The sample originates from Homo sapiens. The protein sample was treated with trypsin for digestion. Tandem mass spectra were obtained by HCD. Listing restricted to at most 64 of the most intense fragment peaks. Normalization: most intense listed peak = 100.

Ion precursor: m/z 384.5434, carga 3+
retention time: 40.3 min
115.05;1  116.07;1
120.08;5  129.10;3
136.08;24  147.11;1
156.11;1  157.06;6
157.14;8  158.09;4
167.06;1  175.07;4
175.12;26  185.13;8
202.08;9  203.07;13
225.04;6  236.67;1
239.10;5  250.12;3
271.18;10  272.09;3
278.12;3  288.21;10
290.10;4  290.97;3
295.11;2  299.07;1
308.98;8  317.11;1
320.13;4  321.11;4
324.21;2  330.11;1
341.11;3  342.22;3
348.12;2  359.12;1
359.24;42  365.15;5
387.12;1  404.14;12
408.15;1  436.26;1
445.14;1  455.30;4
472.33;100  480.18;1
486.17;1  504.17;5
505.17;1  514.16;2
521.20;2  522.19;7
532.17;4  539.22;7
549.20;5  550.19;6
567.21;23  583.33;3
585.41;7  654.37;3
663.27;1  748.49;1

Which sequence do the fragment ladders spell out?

The precursor at m/z 384.5434 with charge 3+ has a neutral mass of 1150.608 Da.

y series, C-terminal residue first, counted from water plus a proton (19.018):
y1 175.12: +156.10 = R
y2 288.21: +113.09 = L/I
y3 359.24: +71.03 = A
y4 472.33: +113.09 = L/I
y5 585.41: +113.08 = L/I
From the last y ion to the intact peptide (MH+): 566.21 = an unread stretch

b series, read from the N-terminus, beginning at a proton (1.007):
b2 203.07: +202.06 = tentatively A + M, or D + S, order unknown
b3 290.10: +87.03 = S
b4 404.14: +114.04 = N
b5 567.21: +163.07 = Y

These steps get as far as (202.06 Da)SNYLLALR, leaving the gaps open. L is written for L/I.

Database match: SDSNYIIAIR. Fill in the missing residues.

202.06: SD, 202.059 by calculation
Peptide mass: 1150.598 Da (calculated).

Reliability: 99%
Fragment ions: {"136.08": "imm Y", "157.14": "int. IA-CO", "158.09": "y1-NH3", "175.07": "a2", "175.12": "y1", "185.13": "int. IA", "202.08": "int. SN", "203.07": "b2", "236.67": "y4^2+", "250.12": "int. NY-CO", "271.18": "y2-NH3", "272.09": "b3-H2O", "278.12": "int. NY", "288.21": "y2", "290.10": "b3", "317.11": "int. DSN", "342.22": "y3-NH3", "359.24": "y3", "365.15": "int. SNY", "404.14": "b4", "455.30": "y4-NH3", "472.33": "y4", "480.18": "int. DSNY", "539.22": "a5", "549.20": "b5-H2O", "550.19": "b5-NH3", "567.21": "b5", "585.41": "y5", "663.27": "b6-NH3"}